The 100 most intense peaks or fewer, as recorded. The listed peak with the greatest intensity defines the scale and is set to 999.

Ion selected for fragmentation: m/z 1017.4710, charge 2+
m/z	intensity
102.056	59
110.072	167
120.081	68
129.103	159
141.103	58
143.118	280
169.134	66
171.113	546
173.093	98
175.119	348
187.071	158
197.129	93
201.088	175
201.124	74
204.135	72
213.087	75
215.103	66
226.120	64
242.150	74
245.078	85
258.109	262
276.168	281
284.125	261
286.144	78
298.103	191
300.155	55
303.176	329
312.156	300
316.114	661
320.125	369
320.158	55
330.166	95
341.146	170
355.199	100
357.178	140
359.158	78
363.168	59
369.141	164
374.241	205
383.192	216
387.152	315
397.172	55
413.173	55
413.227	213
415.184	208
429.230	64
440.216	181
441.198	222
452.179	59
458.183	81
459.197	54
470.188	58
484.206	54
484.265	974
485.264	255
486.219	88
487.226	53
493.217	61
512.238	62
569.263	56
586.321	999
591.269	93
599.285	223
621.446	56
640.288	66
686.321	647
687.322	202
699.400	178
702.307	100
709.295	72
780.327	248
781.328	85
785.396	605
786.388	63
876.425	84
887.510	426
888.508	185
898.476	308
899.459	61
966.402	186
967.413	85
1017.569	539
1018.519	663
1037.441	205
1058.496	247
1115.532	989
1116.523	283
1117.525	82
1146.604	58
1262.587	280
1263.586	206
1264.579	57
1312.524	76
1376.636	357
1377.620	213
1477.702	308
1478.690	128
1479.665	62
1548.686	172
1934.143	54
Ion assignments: y10 1115.53, y4 484.27, int. AED 316.11, y6 686.32, y7 785.40, b2 171.11, y12 1376.64, y1 175.12, int. AEDA 387.15, y8 898.48, y13 1477.70, y2 276.17, y11 1262.59, a2 143.12, int. DAA 258.11, y4 13C 485.26, y9 1058.50, y5 599.29, y3 413.23, b4 415.18, y11 13C 1263.59, y6 13C 687.32, int. AED-H2O 298.10, int. AE 201.09, immonium H 110.07, int. DA 187.07, int. AT 173.09, b5 486.22, int. ED 245.08, int. DAAT 359.16, immonium F 120.08, b7-H2O 640.29, int. TNF 363.17, immonium E 102.06, y11 13C2 1264.58, b4-H2O 397.17, b3 300.16, b5 13C 487.23
Match: VAEDAATNFGC[Carbamidomethyl]IVSDAHTR
Confidence in the match: 0.99
PTMs: carbamidomethylation on C11 | Chemical formula: C84H132N26O31S | Theoretical neutral mass: 2032.9273 Da | Error: +0.1 ppm | Cleavages seen: 17 of 18 | Protein: Mannose-1-phosphate guanyltransferase (NCU05937, Q7S2E1) | Residues: 162-180 | Residues whose order the peaks leave open: V1-A2

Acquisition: Sample species: Neurospora crassa. The sample: strain: FGSC 2489; genotype: wild type; medium: Vogel's salts, pre-grown on 2% sucrose; treatment: D-xylose; dose: 2 mM; time: 2 minute. Cleaved with trypsin. The data come from Q Exactive.